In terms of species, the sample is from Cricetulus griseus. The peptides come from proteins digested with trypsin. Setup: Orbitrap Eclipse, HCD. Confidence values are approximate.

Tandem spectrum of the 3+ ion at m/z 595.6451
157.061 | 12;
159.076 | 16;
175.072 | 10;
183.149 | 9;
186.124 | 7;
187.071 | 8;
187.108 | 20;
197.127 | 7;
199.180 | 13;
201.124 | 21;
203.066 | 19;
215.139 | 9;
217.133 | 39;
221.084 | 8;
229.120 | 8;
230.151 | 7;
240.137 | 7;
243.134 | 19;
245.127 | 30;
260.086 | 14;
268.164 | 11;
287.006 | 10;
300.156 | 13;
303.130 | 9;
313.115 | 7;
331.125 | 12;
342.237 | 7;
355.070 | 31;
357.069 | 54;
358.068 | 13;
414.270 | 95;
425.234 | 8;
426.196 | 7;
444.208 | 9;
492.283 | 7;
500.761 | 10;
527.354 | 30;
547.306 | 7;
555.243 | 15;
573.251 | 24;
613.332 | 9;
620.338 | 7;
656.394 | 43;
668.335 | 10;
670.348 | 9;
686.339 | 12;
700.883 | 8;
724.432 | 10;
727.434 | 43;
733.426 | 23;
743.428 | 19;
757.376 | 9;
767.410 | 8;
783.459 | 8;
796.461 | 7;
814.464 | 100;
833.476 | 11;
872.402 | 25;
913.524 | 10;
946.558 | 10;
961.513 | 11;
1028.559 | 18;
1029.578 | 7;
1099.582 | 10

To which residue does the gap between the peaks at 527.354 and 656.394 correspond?
Gap of 129.040 observed, consistent with residue mass 129.043 for glutamate (E).

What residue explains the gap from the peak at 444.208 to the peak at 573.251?
The observed gap, 129.043, agrees with the residue mass of glutamate (E), 129.043.

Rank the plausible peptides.
SDGALELADVSAELPGLK
Est. probability: 99%
Alternatives: none found

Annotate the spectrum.
159.076 internal-SA, 175.072 a2+, 187.071 internal-AD, 187.108 internal-VS, 203.066 b2+, 215.139 internal-LE-CO, 243.134 internal-LE, 260.086 b3+, 268.164 internal-LPG, 300.156 internal-LAD, 303.130 a4+, 313.115 b4-H2O+, 331.125 b4+, 414.270 y4+, 426.196 b5-H2O+, 444.208 b5+, 527.354 y5+, 555.243 b6-H2O+, 573.251 b6+, 656.394 y6+, 686.339 b7+, 727.434 y7+, 757.376 b8+, 796.461 y8-H2O+, 814.464 y8+, 872.402 b9+, 913.524 y9+, 1028.559 y10+

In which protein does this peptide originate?
tRNA (cytosine(34)-C(5))-methyltransferase (Nsun2, A0A8C2LF44), residues 337 to 354; it is shared, with other genes numbering 1.

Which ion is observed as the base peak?
The ion at m/z 814.464 is y8+, corresponding to the last 8 residues (SAELPGLK), charge 1+.